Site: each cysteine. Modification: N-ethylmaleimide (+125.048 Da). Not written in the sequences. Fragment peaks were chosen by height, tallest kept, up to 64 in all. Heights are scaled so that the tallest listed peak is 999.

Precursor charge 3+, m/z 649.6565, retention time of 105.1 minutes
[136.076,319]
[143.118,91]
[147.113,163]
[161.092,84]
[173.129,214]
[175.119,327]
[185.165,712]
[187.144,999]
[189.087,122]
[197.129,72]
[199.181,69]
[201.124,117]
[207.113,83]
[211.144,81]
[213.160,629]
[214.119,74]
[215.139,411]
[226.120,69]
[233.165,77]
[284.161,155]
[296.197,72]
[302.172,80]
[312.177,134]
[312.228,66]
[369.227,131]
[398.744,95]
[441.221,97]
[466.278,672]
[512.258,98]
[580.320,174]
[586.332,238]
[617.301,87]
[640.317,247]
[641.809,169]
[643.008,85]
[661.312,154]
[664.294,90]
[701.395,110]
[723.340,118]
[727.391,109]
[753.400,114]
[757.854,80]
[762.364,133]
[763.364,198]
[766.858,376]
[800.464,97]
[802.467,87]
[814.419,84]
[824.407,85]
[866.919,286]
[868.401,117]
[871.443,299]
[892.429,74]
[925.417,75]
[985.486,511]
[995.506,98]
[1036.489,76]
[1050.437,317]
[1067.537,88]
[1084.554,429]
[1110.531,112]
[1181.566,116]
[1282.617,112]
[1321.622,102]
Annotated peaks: immonium Y = 136.076; y1 = 175.119; a2 = 187.144; b2-H2O = 197.129; b2 = 215.139; b3-H2O = 284.161; b3 = 302.172; y2 = 312.177; y3 = 441.221; y4 = 512.258; y5 = 640.317; y11++ = 641.809; y12++ = 723.340; y6 = 753.400; y13-H2O++ = 757.854; y13++ = 766.858; y15++ = 866.919; y8 = 995.506; y9 = 1110.531; y10 = 1181.566; y11 = 1282.617
Sequences that fit:
1) TLSISYTADQNIQAEHR | 99%
Mods: none | Bonds covered: 14 of 16

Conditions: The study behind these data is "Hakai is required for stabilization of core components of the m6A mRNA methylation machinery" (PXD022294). Sampled organism(s): Drosophila melanogaster. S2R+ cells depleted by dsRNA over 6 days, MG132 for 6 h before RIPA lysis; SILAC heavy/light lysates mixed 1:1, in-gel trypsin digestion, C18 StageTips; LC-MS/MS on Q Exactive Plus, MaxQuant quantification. The sample: strain: S2R+; material: cells; genotype: control knockdown (lacZ dsRNA). Cleavage enzyme: trypsin. Run on Q Exactive Plus, fragmented with HCD.